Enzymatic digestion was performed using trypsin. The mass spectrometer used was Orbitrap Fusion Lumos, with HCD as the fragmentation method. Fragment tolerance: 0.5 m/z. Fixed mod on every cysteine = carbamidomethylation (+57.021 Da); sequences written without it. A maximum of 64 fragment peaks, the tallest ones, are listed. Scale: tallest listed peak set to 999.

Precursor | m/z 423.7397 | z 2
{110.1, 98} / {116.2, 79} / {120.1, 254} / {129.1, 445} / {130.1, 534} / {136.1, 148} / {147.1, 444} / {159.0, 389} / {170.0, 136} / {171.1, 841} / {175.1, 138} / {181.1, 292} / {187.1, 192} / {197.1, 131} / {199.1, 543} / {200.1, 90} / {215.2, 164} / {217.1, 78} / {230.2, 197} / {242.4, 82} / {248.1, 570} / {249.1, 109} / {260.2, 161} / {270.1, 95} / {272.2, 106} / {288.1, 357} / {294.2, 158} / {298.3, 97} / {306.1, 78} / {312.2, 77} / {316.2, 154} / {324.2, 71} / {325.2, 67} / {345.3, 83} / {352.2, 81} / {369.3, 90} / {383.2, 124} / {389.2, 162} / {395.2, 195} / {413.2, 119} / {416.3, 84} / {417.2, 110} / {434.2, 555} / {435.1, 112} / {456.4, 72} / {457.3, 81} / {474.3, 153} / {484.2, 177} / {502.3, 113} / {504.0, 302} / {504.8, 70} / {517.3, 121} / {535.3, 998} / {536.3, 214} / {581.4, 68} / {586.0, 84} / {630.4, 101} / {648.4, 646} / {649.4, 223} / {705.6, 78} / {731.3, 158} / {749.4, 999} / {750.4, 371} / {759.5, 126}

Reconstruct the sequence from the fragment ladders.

The precursor is at m/z 423.7397, its charge is 2+, and its neutral mass is 845.465 Da.

y series, C-terminal residue first, counted from water plus a proton (19.018):
y1 147.1: +128.1 = K/Q
y2 248.1: +101.0 = T
y3 434.2: +186.1 = W
y4 535.3: +101.1 = T
y5 648.4: +113.1 = L/I
y6 749.4: +101.0 = T
Difference between MH+ and the last y ion: 97.1 = P

In the b series, reading runs from the N-terminus and begins at a proton (1.007):
b2 199.1: +198.1 = a mass that would fit P + T, or V + V
b3 312.2: +113.1 = L/I
b4 413.2: +101.0 = T
From the end of the b ladder to the whole peptide (MH+, less water): 415.3 = a stretch that the mass alone does not identify

The matched sequence, PTITWTK, has a theoretical mass of 845.465 Da. The ladders do not distinguish L from I or K from Q.

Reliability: 0.99
Fragment annotation: y1 +K at 147.1, y2 +T at 248.1, y3 +W at 434.2, y4 +T at 535.3, y5 +I at 648.4, y6 +T at 749.4, b2 +PT at 199.1, b3 +I at 312.2, b4 +T at 413.2, y1-H2O at 129.1, y1-NH3 at 130.1, y2-H2O at 230.2, y3-H2O at 416.3, y4-H2O at 517.3, y5-H2O at 630.4, b2-H2O at 181.1, b3-H2O at 294.2, b4-H2O at 395.2, b5-H2O at 581.4, a2 at 171.1, immonium W at 159.0, y3 isotope at 435.1, y4 isotope at 536.3, y5 isotope at 649.4, y6 isotope at 750.4